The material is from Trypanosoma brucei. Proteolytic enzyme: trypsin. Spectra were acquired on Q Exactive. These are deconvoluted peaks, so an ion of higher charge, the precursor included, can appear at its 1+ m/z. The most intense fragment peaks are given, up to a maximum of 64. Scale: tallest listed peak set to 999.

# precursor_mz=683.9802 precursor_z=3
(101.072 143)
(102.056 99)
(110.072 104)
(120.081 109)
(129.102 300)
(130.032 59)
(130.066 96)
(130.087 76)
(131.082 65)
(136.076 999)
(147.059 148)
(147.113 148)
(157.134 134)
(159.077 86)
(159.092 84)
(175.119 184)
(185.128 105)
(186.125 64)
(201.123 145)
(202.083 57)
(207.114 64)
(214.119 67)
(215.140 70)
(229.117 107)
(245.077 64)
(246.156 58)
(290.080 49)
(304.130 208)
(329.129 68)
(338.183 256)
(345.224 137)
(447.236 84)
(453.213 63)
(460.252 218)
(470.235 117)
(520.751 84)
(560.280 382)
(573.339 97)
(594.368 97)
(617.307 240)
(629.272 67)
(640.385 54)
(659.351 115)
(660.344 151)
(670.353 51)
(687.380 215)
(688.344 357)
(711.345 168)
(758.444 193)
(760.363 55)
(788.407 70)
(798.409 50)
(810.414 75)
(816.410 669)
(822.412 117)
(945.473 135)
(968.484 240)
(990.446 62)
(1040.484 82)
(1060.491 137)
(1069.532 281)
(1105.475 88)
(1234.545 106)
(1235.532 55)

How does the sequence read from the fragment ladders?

Given a precursor m/z of 683.9802 and a charge of 3+, the neutral mass equals 2048.919 Da.

y ions in order from the C-terminus, measured from water plus a proton (19.018):
y1 175.119: +156.101 = R
y3 345.224: +170.105 = maybe A + V, or G + L/I; order not shown
y4 460.252: +115.028 = D
y5 573.339: +113.087 = L/I
y6 687.380: +114.041 = N
y8 945.473: +258.093 = maybe E + E
y9 1060.491: +115.018 = D
y ion 1234.545: +174.054 = maybe S + S
From the final y ion to the full peptide (MH+): 815.38 = a gap that this step does not resolve

b ladder as read from the N-terminus, with a proton (1.007) as the base:
b ion 470.235: +469.228 = a gap that this step does not resolve
b ion 617.307: +147.072 = F
b ion 688.344: +71.037 = A
b ion 816.410: +128.066 = Q
b ion 990.446: +174.036 = a gap that this step does not resolve
b ion 1105.475: +115.029 = D

The steps fix [gap 469.228]FAQ[gap 174.036]D[gap 258.093]NLD[gap 170.105]R, where a mass stands for residues that they leave open. Read L as L or I.

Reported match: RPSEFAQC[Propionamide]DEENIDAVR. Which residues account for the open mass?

RPSE weighs 469.228, for the gap of 469.228.
C[Propionamide] weighs 174.046, for the gap of 174.036.
EE weighs 258.085, for the gap of 258.093.
AV weighs 170.106, for the gap of 170.105.
The whole peptide comes to 2048.922 Da, against 2048.919 measured.

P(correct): 90%
Ion assignments:
175.119 → y1
345.224 → y3
460.252 → y4
573.339 → y5
687.380 → y6
945.473 → y8
1060.491 → y9
1234.545 → y10
470.235 → b4
617.307 → b5
688.344 → b6
816.410 → b7
990.446 → b8
1105.475 → b9
670.353 → y6-17
798.409 → y7-18
453.213 → b4-17
660.344 → a6
788.407 → a7
101.072 → immonium Q
102.056 → immonium E
120.081 → immonium F